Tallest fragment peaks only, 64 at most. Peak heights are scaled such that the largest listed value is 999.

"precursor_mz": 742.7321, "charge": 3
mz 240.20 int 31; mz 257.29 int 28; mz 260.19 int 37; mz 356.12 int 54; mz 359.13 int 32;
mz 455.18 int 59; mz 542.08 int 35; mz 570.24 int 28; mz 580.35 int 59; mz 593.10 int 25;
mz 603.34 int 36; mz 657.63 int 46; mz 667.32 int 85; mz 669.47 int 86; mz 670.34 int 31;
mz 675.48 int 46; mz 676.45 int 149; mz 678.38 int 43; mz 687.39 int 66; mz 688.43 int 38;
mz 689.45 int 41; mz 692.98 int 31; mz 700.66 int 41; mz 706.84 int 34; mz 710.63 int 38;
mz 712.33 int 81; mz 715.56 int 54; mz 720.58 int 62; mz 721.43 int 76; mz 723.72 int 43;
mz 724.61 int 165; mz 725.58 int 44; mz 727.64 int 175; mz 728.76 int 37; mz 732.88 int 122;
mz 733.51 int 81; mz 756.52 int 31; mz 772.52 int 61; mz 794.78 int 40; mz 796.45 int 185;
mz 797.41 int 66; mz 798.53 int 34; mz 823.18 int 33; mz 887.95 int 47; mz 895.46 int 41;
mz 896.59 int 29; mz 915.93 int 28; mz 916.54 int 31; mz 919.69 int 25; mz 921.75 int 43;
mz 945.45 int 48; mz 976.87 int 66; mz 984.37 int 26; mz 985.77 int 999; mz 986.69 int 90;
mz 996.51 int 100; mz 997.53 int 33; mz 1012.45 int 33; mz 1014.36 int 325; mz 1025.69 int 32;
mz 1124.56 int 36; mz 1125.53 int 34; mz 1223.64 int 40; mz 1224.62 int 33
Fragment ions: no ion series assigned
Candidate: unassigned
Precursor neutral mass: 2225.174 Da

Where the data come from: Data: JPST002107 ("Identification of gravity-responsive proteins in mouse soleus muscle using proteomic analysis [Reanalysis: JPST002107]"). The sample comes from Mus musculus. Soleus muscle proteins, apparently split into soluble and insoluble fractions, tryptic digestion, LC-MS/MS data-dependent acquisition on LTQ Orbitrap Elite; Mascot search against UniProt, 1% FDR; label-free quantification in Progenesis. For digestion, trypsin was used. Peptides were fragmented with CID and the spectra were recorded on LTQ Orbitrap Elite. Expect fragment mass errors of up to 0.5 m/z.